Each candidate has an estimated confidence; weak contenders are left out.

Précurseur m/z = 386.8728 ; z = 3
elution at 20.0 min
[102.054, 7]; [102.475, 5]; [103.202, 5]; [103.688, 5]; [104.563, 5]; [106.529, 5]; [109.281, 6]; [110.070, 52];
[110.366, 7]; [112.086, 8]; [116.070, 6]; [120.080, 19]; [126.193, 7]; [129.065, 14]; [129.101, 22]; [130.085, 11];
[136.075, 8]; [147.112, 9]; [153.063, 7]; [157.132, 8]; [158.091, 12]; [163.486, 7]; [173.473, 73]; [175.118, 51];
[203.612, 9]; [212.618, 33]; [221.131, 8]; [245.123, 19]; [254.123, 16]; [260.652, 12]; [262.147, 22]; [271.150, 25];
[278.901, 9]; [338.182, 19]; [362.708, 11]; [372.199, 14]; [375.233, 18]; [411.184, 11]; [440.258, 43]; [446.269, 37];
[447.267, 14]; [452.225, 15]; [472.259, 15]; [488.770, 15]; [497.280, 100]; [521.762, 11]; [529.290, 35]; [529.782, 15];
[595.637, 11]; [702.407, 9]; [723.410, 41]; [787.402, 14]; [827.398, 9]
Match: TNRPPM[Oxidation]ALSR (confidence 0.99)
Mods: oxidation on M6
Chemical formula: C47H83N17O15S
Calculated monoisotopic mass: 1157.5975 Da
Precursor mass error: -0.8 ppm
Share of listed intensity explained: 46%
Bond coverage: 7 of 9
Ions assigned: {"imm. R-NH3": 112.09, "y1-NH3": 158.09, "y1": 175.12, "y2-NH3": 245.12, "y2": 262.15, "b3": 372.20, "y3": 375.23, "y8-CH4SO 2+": 440.26, "y4": 446.27, "b4-NH3": 452.23, "y8 2+": 472.26, "y9-CH4SO 2+": 497.28, "y9 2+": 529.29, "y7-CH4SO": 723.41, "y7": 787.40}

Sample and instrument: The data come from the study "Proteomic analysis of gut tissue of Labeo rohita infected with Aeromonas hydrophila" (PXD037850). The analysed material came from Labeo rohita. Sample details: material: intestine tissue; treatment: vehicle (PBS injection); time: 48 hours post infection. Enzymatic digestion was performed using trypsin. These are HCD spectra acquired on Orbitrap Fusion.